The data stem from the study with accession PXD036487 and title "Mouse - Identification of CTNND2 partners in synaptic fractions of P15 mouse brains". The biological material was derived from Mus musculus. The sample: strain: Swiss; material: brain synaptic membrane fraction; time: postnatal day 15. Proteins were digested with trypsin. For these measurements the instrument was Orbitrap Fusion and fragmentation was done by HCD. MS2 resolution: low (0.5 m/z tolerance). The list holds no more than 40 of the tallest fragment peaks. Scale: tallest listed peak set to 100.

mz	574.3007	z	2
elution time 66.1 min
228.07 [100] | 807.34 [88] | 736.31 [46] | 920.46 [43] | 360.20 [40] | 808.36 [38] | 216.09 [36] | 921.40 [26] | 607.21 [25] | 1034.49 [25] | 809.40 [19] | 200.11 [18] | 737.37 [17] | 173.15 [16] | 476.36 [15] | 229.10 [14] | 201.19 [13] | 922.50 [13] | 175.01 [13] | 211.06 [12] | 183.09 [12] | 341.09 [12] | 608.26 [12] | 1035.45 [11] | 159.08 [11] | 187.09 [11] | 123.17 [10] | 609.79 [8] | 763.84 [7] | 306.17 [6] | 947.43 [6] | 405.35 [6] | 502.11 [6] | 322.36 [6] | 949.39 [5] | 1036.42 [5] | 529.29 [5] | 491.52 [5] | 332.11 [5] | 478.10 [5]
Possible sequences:
#1 INIAEMAVMR 99%
Modified residues: none
Calculated monoisotopic mass: 1146.5889 Da
Error: -1.8 ppm
Matched intensity: 67%
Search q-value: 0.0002
Observed mass: 1146.587 Da
Ions assigned:
y(1) 175.01
a(2) 200.11
b(2)-NH3 211.06
b(2) 228.07
y(2) 306.17
b(3) 341.09
y(3) 405.35
y(4) 476.36
y(5) 607.21
y(5) M+1 608.26
y(6) 736.31
y(6) M+1 737.37
y(7) 807.34
y(7) M+1 808.36
y(8) 920.46
y(8) M+1 921.40
y(9) 1034.49
y(9) M+1 1035.45